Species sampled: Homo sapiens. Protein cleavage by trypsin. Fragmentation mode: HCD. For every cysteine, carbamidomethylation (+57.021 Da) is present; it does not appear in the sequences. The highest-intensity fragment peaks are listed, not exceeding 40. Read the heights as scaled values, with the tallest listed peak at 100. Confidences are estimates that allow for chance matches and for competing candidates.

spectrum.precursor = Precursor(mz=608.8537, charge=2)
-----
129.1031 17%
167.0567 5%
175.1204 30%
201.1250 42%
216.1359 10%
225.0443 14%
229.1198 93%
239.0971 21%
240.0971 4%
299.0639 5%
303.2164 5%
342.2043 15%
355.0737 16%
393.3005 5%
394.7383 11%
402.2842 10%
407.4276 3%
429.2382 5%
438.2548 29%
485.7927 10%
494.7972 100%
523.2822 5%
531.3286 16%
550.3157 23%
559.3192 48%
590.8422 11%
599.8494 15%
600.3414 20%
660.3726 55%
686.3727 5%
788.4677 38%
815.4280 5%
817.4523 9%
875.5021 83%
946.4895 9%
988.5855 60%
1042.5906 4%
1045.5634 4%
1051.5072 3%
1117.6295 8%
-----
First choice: VELSKEEVKR (prob. 0.99)
Modifications: none; Formula: C52H93N15O18; Theoretical neutral mass: 1215.6823 Da; Precursor mass error: +8.7 ppm; Bond coverage: 9 of 9; Protein's organism: Homo sapiens; Observed mass: 1215.693 Da; Order taken from the database: none
Fragment matches:
  494.80 y8++
  229.12 b2
  875.50 y7
  988.59 y8
  660.37 y5
  559.32 y9++
  201.13 a2
  788.47 y6
  175.12 y1
  438.25 y7++
  550.32 y9-H2O++
  600.34 p-NH3++
  531.33 y4
  342.20 b3
  599.85 p-H2O++
  394.74 y6++
  485.79 y8-H2O++
  216.14 internal SK
  402.28 y3
  1117.63 y9
  815.43 b7
  303.22 y2
  429.24 b4
  686.37 b6
  1042.59 b9